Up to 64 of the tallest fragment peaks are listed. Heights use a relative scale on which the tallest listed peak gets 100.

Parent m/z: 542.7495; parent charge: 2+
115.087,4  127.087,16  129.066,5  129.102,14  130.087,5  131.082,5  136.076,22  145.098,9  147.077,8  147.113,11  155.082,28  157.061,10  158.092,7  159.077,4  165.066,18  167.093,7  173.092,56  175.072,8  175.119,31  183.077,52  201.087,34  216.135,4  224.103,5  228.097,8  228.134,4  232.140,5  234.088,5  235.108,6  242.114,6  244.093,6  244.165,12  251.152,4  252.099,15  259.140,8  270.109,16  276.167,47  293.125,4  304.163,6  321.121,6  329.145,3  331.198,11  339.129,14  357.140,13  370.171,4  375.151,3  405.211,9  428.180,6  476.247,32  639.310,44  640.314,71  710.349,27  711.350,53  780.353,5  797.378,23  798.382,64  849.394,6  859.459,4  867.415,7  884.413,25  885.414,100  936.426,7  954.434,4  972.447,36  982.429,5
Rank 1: [Acetyl]-ASSSAYAETR (0.90)
Molecular formula: C44H69N13O19; Calculated mass: 1083.4833 Da; Precursor error: +1.1 ppm; Matched intensity: 46%; Bond coverage: 8 of 9; Neutral mass: 1083.484 Da; Order not fixed by the main ion series: A1-S2
Ions assigned: y(1) 175.119, y(2) 276.167, y(3) 405.211, y(4) 476.247, y(5) 639.310, y(6) 710.349, y(7) 797.378, y(8) 884.413, b(2) 201.087, b(4) 375.151, y(1)-17 158.092, y(2)-17 259.140, y(7)-17 780.353, b(2)-18 183.077, b(3)-18 270.109, b(4)-18 357.140, b(5)-18 428.180, a(2) 173.092, internal SA-28 131.082, internal SS-28 147.077, internal SS-18 157.061, internal SA 159.077, internal SS 175.072, internal AY 235.108, imm. Y 136.076

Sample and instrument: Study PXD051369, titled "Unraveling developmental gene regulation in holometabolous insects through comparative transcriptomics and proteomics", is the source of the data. This one is from Bombyx mori. Conditions of this sample: material: whole animal; time: egg, freshly laid (white); stage: egg. The proteins were cleaved with trypsin. Precursors were fragmented using HCD; instrument: Orbitrap Exploris 480.